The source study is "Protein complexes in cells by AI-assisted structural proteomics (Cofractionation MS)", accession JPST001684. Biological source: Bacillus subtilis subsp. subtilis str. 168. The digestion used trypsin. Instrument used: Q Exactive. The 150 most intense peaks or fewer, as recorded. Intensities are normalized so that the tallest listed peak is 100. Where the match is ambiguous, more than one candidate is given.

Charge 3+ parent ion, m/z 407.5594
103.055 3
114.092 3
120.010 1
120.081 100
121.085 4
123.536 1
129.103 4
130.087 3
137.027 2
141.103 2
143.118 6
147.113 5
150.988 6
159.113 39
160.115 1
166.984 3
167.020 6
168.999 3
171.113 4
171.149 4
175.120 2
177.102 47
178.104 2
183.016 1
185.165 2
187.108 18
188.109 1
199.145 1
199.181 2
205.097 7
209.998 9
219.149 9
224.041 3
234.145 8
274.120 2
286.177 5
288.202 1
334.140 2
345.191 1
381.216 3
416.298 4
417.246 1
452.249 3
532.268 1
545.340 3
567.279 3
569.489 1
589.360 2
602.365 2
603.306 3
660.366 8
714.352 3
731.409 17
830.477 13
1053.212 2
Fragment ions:
- 147.11: y1+ +K
- 416.30: y3+ +IR
- 545.34: y4+ +E
- 660.37: y5+ +D
- 731.41: y6+ +A
- 830.48: y7+ +V
- 205.10: b2+ +GF
- 129.10: y1-H2O+
- 130.09: y1-NH3+
- 274.12: b3-H2O+
- 177.10: a2+
- 143.12: internal VA-CO
- 159.11: internal SV-CO
- 171.11: internal VA
- 171.15: internal VV-CO
- 187.11: internal SV
- 199.15: internal VV
- 286.18: internal SVV
- 120.08: immonium F
- 121.09: immonium F M+1
- 160.12: internal SV-CO M+1
- 178.10: a2+ M+1
Putative peptide: GFSVVADEIRK (prob. 99%)
Modifications: none; Calculated monoisotopic mass: 1219.6561 Da; Backbone bonds with an ion: 7 of 10; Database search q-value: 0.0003; Neutral mass: 1219.656 Da; Order taken from the database: G1-F2, S3-V4, I9-R10